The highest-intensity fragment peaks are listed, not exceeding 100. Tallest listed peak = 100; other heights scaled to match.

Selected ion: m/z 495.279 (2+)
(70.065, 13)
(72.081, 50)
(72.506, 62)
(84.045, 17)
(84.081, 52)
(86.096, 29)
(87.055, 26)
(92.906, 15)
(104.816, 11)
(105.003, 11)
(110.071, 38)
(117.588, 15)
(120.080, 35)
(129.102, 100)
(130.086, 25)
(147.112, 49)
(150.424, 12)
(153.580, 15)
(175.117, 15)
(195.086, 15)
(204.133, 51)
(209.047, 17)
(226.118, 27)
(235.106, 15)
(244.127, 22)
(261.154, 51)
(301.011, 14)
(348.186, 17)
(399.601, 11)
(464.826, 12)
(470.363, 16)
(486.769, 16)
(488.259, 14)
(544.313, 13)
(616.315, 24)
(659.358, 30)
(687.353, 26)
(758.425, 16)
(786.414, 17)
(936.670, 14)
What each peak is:
mz,ion
147.112,y1 +K
204.133,y2 +G
488.259,b4
616.315,b5 +Q
687.353,b6 +A
786.414,b7 +V
129.102,y1-H2O
130.086,y1-NH3
659.358,a6
758.425,a7
486.769,prec-NH3²⁺
72.081,Imm-V
84.045,Imm-Q-NH3
84.081,Imm-K-NH3
86.096,Imm-L/I
Proposed sequence: RLSMQAVGK - 0.99
Mods: none
Calculated mass: 988.5488 Da
Organism: Nitrospira moscoviensis
Residues the ladder does not order: R1-M4

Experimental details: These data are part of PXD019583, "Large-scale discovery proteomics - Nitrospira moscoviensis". The material is from Nitrospira moscoviensis. The protease used was trypsin. Spectrometer: Q Exactive.